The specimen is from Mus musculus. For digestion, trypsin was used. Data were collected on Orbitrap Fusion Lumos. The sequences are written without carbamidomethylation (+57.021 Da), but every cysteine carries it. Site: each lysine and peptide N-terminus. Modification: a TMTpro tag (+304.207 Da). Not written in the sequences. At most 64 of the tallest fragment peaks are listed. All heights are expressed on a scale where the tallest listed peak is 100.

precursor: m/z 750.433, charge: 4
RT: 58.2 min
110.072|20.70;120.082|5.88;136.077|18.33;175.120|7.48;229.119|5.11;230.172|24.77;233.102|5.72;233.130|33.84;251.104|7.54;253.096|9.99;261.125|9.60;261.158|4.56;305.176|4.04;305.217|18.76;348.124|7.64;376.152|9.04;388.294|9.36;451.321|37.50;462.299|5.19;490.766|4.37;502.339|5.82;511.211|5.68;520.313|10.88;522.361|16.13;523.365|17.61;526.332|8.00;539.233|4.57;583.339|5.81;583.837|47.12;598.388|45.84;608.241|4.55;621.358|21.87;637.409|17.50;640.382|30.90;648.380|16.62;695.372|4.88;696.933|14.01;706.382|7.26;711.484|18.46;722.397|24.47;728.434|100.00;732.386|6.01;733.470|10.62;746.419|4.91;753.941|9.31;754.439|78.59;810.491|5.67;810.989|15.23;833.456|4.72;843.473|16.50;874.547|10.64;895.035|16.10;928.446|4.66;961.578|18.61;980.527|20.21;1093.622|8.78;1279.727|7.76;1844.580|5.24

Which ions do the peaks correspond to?
- imm H, 110.072
- y1, 175.120
- internal-DI, 229.119
- internal-HD, 253.096
- intact tag, 305.217
- b3++, 462.299
- y8++, 490.766
- y4, 502.339
- b4++, 526.332
- b5++, 583.837
- b6++, 640.382
- b7++, 696.933
- y6, 728.434
- y13++, 746.419
- b8++, 754.439
- b9++, 810.989
- y7, 843.473
- b11-H2O++, 895.035
- y8, 980.527
- y9, 1093.622
- y11, 1279.727

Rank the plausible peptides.
AKDQDILDLVSVLHDPETLLR (0.99)

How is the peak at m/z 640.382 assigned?
m/z 640.382 is labelled b6++, which refers to the first 6 residues (AKDQDI), charge 2+.